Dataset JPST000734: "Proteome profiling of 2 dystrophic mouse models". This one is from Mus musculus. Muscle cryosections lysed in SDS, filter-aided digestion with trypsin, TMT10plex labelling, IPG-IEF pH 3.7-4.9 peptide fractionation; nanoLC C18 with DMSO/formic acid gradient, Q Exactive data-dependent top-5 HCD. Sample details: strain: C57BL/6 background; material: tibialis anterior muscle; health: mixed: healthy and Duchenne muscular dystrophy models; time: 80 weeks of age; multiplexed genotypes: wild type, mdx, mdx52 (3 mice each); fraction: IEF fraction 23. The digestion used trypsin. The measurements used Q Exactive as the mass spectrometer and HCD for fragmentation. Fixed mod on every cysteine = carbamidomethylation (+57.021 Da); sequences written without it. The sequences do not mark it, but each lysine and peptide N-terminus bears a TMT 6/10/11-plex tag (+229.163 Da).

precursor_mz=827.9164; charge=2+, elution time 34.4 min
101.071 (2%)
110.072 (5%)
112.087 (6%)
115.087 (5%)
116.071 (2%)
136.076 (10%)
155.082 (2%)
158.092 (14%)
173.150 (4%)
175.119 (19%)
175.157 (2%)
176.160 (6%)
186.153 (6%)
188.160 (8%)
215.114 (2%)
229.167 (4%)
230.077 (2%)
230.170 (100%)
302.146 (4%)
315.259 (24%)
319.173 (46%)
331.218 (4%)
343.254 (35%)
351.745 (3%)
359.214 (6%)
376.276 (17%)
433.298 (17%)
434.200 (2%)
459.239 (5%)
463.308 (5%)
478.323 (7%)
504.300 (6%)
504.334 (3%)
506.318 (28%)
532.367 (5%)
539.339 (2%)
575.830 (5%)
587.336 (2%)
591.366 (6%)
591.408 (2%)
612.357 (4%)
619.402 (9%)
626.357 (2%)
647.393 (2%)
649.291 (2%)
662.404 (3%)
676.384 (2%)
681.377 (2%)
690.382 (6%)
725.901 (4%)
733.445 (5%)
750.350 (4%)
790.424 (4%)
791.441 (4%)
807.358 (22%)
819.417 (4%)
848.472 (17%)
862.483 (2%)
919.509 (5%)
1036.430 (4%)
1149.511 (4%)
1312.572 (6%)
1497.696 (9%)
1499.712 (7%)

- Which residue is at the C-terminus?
  Arginine (R)

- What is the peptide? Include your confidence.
  LYINDASSQDSGR
Match probability: 0.99
Not ruled out: n/a

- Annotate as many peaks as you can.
  y1 (175.119); y3 (319.173); y4 (434.200); y6 (649.291); y8 (807.358); y10 (1036.430); y11 (1149.511); y12 (1312.572); b1 (343.254); b2 (506.318); b3 (619.402); b4 (733.445); b5 (848.472); b6 (919.509); y1-NH3 (158.092); y2-NH3 (215.114); y3-NH3 (302.146); a1 (315.259); a2 (478.323); a3 (591.408); internal-ND (230.077); imm Q (101.071); imm R-NH3 (112.087); imm Y (136.076); whole tag (230.170)